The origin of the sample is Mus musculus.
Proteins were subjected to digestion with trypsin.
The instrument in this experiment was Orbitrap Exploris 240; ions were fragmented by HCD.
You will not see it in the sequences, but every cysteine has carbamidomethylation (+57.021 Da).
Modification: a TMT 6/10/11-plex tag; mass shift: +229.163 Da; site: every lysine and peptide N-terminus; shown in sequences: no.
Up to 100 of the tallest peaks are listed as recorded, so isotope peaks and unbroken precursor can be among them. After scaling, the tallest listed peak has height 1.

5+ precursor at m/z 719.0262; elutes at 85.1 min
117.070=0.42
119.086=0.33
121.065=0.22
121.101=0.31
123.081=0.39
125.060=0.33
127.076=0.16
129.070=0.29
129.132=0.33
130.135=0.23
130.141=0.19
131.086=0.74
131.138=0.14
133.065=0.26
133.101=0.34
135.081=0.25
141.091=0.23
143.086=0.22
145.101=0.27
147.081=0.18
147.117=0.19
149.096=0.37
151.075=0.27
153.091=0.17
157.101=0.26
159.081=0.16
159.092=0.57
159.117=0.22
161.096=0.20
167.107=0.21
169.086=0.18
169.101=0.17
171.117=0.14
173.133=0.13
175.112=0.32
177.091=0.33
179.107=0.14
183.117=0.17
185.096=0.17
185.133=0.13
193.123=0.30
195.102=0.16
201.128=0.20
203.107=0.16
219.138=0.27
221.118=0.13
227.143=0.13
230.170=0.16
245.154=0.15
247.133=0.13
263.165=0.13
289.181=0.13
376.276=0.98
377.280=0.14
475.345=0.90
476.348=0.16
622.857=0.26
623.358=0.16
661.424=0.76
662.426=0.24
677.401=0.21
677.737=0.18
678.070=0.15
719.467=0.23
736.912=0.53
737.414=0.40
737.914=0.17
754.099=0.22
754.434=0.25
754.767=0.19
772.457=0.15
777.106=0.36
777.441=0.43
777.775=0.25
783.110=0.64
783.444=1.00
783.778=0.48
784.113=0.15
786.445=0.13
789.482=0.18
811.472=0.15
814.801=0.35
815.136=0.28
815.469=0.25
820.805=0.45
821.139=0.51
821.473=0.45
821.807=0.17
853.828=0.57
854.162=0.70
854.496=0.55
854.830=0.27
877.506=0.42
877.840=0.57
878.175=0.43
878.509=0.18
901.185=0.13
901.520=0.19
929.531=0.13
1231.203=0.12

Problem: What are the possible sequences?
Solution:
1) TSDRLETVILDVTKTESIVAATQWVK	99%

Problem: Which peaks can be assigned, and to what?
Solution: 129.132 is reporter, 130.135 is reporter, 130.141 is reporter, 131.138 is reporter, 159.092 is immonium W, 230.170 is intact tag, 376.276 is y1, 377.280 is y1 M+1, 475.345 is y2, 476.348 is y2 M+1, 622.857 is b9++, 623.358 is b9++ M+1, 661.424 is y3, 662.426 is y3 M+1, 677.401 is b14+++, 677.737 is b14+++ M+1, 678.070 is b14+++ M+2, 736.912 is b11++, 737.414 is b11++ M+1, 737.914 is b11++ M+2, 754.099 is b16+++, 754.434 is b16+++ M+1, 754.767 is b16+++ M+2, 772.457 is y4-NH3, 783.110 is b17+++, 783.444 is b17+++ M+1, 783.778 is b17+++ M+2, 784.113 is b17+++ M+3, 786.445 is b12++, 789.482 is y4, 820.805 is b18+++, 821.139 is b18+++ M+1, 821.473 is b18+++ M+2, 821.807 is b18+++ M+3, 853.828 is b19+++, 854.162 is b19+++ M+1, 854.496 is b19+++ M+2, 854.830 is b19+++ M+3, 877.506 is b20+++, 877.840 is b20+++ M+1, 878.175 is b20+++ M+2, 878.509 is b20+++ M+3, 901.185 is b21+++, 901.520 is b21+++ M+1

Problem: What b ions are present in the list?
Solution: b9, b11, b12, b14, b16, b17, b18, b19, b20 and b21.

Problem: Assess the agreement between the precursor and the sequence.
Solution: Referenced to the computed m/z of 719.0181, the error is +11.3 ppm.

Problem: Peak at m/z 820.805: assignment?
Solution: What appears at m/z 820.805 is b18+++, namely the first 18 residues (TSDRLETVILDVTKTESI), charge 3+.